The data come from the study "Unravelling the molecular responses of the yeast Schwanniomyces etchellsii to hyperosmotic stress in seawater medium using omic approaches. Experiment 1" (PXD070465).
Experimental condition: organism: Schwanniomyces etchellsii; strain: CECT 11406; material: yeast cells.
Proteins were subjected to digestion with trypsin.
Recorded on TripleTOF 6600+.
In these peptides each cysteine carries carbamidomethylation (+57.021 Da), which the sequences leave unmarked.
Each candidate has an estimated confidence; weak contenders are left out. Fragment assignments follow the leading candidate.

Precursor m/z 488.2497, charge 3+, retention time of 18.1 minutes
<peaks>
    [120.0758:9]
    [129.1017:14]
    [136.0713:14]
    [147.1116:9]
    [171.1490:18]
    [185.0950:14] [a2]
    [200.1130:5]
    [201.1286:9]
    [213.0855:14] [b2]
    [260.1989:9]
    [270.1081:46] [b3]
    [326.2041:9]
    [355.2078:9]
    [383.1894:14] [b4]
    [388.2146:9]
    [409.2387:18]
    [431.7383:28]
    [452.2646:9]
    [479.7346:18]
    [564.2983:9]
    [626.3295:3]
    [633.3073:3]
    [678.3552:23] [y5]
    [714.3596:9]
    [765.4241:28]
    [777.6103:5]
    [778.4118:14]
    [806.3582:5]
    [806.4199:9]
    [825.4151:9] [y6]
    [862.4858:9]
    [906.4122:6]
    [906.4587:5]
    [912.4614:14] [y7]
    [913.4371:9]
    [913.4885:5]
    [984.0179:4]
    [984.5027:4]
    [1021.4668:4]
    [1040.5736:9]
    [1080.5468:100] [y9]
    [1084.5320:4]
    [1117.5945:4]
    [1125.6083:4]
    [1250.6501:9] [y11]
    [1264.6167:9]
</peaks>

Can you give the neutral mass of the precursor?
From (m/z − 1.00728) × 3 we get 1461.727 Da.

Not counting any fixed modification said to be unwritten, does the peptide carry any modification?
No modification to report.

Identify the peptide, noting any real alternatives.
DPGIPASFPYKDR
Estimated confidence: very strong
Other contenders: none close

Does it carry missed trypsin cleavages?
Missed cleavages: 1; C-terminal to K11.

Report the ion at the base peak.
You are looking at y9 at m/z 1080.5468, which corresponds to the last 9 residues (PASFPYKDR), charge 1+.

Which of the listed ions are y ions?
y5, y6, y7, y9 and y11.